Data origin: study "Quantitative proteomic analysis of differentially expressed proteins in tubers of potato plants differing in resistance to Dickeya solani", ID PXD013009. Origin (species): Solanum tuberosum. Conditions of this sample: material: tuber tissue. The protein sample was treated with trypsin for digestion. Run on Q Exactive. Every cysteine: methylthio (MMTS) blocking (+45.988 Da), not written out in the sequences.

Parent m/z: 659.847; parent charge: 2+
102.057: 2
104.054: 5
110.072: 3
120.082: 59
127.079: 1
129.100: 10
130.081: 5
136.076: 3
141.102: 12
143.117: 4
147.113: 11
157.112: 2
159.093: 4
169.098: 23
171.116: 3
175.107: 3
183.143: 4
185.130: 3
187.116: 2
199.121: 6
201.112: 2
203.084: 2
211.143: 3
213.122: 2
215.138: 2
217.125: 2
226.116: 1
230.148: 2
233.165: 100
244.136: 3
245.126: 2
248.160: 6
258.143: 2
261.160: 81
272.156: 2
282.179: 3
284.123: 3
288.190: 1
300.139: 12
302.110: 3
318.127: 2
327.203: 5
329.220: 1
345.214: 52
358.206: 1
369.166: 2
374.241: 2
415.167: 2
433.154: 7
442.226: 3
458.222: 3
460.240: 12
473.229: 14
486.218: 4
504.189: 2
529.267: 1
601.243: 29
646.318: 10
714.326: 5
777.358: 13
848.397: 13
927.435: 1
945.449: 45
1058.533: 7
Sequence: FLLPAMWDPTK (secure)
Calculated mass: 1317.6791 Da; Observed mass: 1317.679 Da
Fragment matches: 104.054 is imm M; 120.082 is imm F; 141.102 is internal PA-CO; 147.113 is y1; 159.093 is imm W; 169.098 is internal PA; 203.084 is internal AM; 211.143 is internal LP; 230.148 is y2-H2O; 233.165 is a2; 248.160 is y2; 261.160 is b2; 282.179 is internal LPA; 300.139 is internal PAM; 318.127 is internal MW; 327.203 is y3-H2O; 345.214 is y3; 374.241 is b3; 433.154 is internal MWD; 442.226 is y4-H2O; 460.240 is y4; 473.229 is y8 2+; 486.218 is internal PAMW; 504.189 is internal AMWD; 601.243 is internal PAMWD; 646.318 is y5; 777.358 is y6; 848.397 is y7; 927.435 is y8-H2O; 945.449 is y8; 1058.533 is y9